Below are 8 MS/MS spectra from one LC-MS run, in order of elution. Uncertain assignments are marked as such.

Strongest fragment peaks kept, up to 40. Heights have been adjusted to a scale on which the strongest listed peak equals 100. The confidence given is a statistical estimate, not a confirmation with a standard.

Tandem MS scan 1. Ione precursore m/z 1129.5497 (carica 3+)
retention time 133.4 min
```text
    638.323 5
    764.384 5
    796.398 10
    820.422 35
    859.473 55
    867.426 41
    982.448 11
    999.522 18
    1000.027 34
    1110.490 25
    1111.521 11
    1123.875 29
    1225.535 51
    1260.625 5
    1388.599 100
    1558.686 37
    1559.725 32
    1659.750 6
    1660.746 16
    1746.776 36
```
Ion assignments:
1388.60 → y(12)
859.47 → b(7)
1225.54 → y(11)
867.43 → y(8)
1558.69 → y(14)
1746.78 → y(16)
820.42 → b(15) 2+
1000.03 → b(19) 2+ 13C
1110.49 → y(10)
999.52 → b(19) 2+
1660.75 → y(15) 13C
982.45 → y(9)
796.40 → y(7)
1659.75 → y(15)
638.32 → y(5)
Peptide: KRLFGEQPQADAGQLSTGIYDQDASAATYQR via the M+1 peak (high)
Theoretical neutral mass: 3384.6335 Da
Protein match: Aminoglycoside phosphotransferase domain-containing protein (PP_4684, Q88DY4)
Organism: Pseudomonas putida

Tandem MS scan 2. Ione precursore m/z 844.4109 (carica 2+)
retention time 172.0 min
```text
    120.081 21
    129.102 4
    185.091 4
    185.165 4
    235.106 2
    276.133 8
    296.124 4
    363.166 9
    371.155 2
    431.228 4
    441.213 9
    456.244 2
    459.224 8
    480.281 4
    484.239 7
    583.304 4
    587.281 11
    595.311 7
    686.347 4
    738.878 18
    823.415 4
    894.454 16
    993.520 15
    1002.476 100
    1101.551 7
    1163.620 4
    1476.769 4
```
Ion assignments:
1002.48 → y(9)
120.08 → immonium F
587.28 → b(5)
441.21 → b(4)-H2O
363.17 → int SFQ
459.22 → b(4)
276.13 → int FQ
1101.55 → y(10)
686.35 → b(6)
431.23 → a(4)
235.11 → int SF
Peptide: Q(-17.03)ISFQVPQTNAMGQR (very low)

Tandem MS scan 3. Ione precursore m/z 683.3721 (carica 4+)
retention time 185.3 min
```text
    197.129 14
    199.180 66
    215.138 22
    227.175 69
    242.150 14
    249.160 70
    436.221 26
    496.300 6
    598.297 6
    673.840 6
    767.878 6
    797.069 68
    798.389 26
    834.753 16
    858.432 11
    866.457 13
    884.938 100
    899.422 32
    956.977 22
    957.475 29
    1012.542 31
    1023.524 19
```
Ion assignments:
227.18 → b(2)
797.07 → y(22) 3+
199.18 → a(2)
957.48 → y(18) 2+ 13C
956.98 → y(18) 2+
834.75 → y(23) 3+
496.30 → y(4)
673.84 → y(12) 2+
Peptide: LLLPLEHPTPAAEHDADDALLHALR via the M+2 peak (low)

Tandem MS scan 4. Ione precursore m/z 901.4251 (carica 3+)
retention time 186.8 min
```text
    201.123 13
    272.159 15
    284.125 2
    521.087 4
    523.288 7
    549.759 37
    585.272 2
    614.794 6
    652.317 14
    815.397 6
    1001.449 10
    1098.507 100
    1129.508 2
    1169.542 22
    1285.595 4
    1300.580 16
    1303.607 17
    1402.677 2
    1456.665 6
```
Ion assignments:
1098.51 → y(10)
549.76 → y(10) 2+
1169.54 → y(11)
1303.61 → b(14)
1300.58 → y(12)
272.16 → b(3)
201.12 → b(2)
1001.45 → y(9)
523.29 → y(5)
815.40 → y(7)
1456.67 → y(14)
1285.60 → b(14)-H2O
1129.51 → b(12)-H2O
585.27 → y(11) 2+
1402.68 → b(15)
284.13 → int EGP
Peptide: SIAFEGSEGPATVGVMAPGEYEFGTAK (moderate); SIAFSGEEGPATVGVMAPGEYEFGTAK (very low)
Another sequence also explains some of the peaks.

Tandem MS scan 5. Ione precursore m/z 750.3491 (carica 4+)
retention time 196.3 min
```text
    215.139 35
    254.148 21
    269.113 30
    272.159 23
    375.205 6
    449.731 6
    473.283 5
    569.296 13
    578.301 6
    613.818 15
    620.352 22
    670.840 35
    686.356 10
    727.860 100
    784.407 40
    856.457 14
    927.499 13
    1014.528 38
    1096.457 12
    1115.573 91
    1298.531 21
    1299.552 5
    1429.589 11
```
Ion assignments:
727.86 → b(14) 2+
784.41 → b(15) 2+
670.84 → b(13) 2+
269.11 → y(2)
272.16 → int VAT
254.15 → int VAT-H2O
1298.53 → y(11)
613.82 → b(12) 2+
569.30 → b(11)-H2O 2+
1096.46 → y(9)
578.30 → b(11) 2+
449.73 → b(8) 2+
375.21 → b(7)-H2O 2+
Peptide: TRTHVATMLSGANNLMAMDEEHFGLSY via the M+2 peak (high)
Theoretical neutral mass: 2995.3626 Da
Protein match: 3-methylmercaptopropionyl-CoA dehydrogenase (PP_0368, Q88QW6)
Organism: Pseudomonas putida

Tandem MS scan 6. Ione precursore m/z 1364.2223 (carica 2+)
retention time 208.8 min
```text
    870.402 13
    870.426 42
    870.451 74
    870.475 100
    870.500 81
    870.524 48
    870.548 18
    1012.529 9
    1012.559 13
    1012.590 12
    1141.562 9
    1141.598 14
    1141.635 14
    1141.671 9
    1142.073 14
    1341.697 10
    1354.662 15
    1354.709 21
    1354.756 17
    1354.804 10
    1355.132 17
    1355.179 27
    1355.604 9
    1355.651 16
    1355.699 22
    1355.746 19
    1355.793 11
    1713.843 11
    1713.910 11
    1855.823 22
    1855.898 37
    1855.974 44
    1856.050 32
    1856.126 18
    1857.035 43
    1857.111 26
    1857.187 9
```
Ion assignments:
870.48 → y(7)
1855.97 → b(17)
1354.71 → precursor-NH3 2+
1355.75 → b(12)
1141.64 → y(20) 2+
1012.56 → b(9)
1713.84 → y(15)
1012.53 → y(18)-NH3 2+
1141.56 → b(21) 2+
Peptide: TNLDKLVIDLETNGTLDPEEAIRR via the M+2 peak (low)

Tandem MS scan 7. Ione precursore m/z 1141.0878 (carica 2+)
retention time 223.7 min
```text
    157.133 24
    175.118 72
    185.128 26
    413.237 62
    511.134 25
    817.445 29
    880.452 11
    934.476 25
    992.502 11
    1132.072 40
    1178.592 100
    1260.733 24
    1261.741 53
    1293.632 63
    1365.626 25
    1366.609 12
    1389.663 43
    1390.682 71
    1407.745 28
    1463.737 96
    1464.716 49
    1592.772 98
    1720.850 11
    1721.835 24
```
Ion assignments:
1178.59 → y(9)
1592.77 → y(13)
1463.74 → y(12)
175.12 → y(1)
1293.63 → y(10)
413.24 → b(4)
1389.66 → y(11)-NH3
1132.07 → precursor-NH3 2+
817.45 → b(7)
185.13 → b(2)
934.48 → y(15) 2+
157.13 → a(2)
992.50 → y(8)
1720.85 → y(14)
Peptide: AIVEFKEGLDWLMNETTKR via the M+1 peak (very high)
Theoretical neutral mass: 2279.1620 Da
Protein match: DNA gyrase subunit B (gyrB, P13364)
Organism: Pseudomonas putida

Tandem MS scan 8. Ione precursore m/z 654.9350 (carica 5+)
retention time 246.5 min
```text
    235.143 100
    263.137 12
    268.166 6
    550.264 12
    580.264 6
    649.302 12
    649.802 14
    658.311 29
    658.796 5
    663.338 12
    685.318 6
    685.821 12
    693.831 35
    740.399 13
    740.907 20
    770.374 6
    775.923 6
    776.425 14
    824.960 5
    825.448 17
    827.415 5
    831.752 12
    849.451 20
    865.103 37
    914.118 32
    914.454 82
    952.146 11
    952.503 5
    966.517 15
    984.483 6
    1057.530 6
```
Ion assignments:
235.14 → a(2)
914.45 → y(23) 3+ 13C
865.10 → y(22) 3+
914.12 → y(23) 3+
849.45 → b(8)
966.52 → y(8)
263.14 → b(2)
770.37 → y(13) 2+
1057.53 → y(17) 2+
268.17 → int GPL
Peptide: VYGPLFTAGLHFWQLGESHYWGHNAIIR via the M+1 peak (high)
Theoretical neutral mass: 3268.6359 Da
Protein match: Glucans biosynthesis glucosyltransferase H (opgH, Q88D04)
Organism: Pseudomonas putida

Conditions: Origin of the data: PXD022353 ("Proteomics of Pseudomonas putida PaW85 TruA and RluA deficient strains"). The sample was sourced from Pseudomonas putida KT2440. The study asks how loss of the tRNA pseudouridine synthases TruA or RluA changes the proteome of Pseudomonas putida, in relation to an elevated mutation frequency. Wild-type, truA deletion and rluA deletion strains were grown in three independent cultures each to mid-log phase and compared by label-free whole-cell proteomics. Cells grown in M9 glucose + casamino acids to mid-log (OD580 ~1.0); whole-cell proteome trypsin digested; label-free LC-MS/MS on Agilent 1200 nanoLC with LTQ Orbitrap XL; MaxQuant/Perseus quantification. Experimental condition: strain: PaW85 (KT2440 isogenic); material: whole cells; genotype: rluA deletion; medium: M9 glucose + casamino acids; time: mid-log phase. Proteins were cut into peptides with trypsin. Acquired on LTQ Orbitrap XL.